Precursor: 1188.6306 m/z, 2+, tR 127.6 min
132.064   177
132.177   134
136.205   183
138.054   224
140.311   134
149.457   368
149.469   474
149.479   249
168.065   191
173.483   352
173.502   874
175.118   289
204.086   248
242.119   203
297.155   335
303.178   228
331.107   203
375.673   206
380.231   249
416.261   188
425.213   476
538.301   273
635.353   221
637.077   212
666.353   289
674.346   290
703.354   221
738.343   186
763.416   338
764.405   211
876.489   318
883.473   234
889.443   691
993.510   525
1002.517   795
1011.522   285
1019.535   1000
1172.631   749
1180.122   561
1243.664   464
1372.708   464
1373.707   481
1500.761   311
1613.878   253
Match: (pyro)-QKVPAQQLQEAGILSQEELQR
Est. probability: 99%
Runners-up: none
Mods: cyclisation to pyroglutamate on the N-terminus; Formula: C102H170N30O35; Precursor mass error: +0.9 ppm; Intensity explained: 59%; Backbone bonds with an ion: 13 of 20; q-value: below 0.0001; Protein: Plectin (Plec, Q9QXS1); Residues: 2795-2815; Neutral mass: 2375.247 Da; Stretches of unproven order: Q1-V3, P4-Q6, G12-I13, S15-Q16
Peak identities:
m/z 1019.535: y_18++
m/z 1002.517: y_8+
m/z 1172.631: y_10+
m/z 889.443: y_7+
m/z 1180.122: precursor-NH3++
m/z 1373.707: y_12+ 13C
m/z 425.213: int. PAQQ
m/z 1243.664: y_11+
m/z 1372.708: y_12+
m/z 763.416: b_7+
m/z 297.155: int. PAQ
m/z 876.489: b_8+
m/z 1500.761: y_13+
m/z 674.346: y_5+
m/z 175.118: y_1+
m/z 666.353: int. PAQQLQ
m/z 538.301: int. PAQQL
m/z 1613.878: y_14+
m/z 303.178: y_2+
m/z 635.353: b_6+
m/z 416.261: y_3+

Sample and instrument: The analysed material came from Mus musculus. The digestion used trypsin. Recorded with HCD fragmentation (instrument: Orbitrap Fusion Lumos).